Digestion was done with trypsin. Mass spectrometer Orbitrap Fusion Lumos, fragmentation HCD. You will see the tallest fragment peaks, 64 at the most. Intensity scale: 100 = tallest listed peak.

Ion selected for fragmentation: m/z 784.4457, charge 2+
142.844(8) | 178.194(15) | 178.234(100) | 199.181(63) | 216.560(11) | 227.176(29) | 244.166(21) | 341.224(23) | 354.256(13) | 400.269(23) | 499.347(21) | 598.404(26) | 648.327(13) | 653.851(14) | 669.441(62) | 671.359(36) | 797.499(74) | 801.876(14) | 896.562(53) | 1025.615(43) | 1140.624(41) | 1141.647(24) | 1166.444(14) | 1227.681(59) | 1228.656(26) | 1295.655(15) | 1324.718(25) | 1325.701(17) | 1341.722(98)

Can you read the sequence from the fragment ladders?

For precursor m/z 784.4457 and charge 2+: neutral mass 1566.877 Da.

We read the y series from the C-terminus, starting from water plus a proton (19.018):
y2 244.166: +225.148 = a gap, perhaps K + P
y3 400.269: +156.103 = R
y5 598.404: +198.135 = perhaps V + V
y6 669.441: +71.037 = A
y7 797.499: +128.058 = Q
y8 896.562: +99.063 = V
y9 1025.615: +129.053 = E
y10 1140.624: +115.009 = D
From the end of the y ladder to the whole peptide (MH+): 427.26 = an unread stretch

b ladder, starting at 1.007 for a proton, read from the N-terminus:
b2 227.176: +226.169 = perhaps L/I + L/I
b3 341.224: +114.048 = N
b(n) 1324.718: +983.494 = an unread stretch
Final b -> MH+ less water: 225.16 = a gap, perhaps K + P

Joining the ladders at b 341.224 and y 1140.624: 87.04 = S

These singly charged ions give only part of the sequence: {226.169}NSDEVQA{198.135}R{225.148}.

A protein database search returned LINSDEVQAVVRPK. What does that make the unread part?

LI weighs 226.168, for the gap of 226.169.
VV weighs 198.137, for the gap of 198.135.
PK weighs 225.148, for the gap of 225.148.
Calculated mass 1566.873 Da; observed 1566.877 Da.

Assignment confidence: 0.99
Peak assignments: y12 1341.722, y7 797.499, a2 199.181, y6 669.441, y11 1227.681, y8 896.562, y9 1025.615, y10 1140.624, y12^2+ 671.359, b2 227.176, y5 598.404, b12 1324.718, y3 400.269, b3 341.224, y2 244.166, b12-H2O^2+ 653.851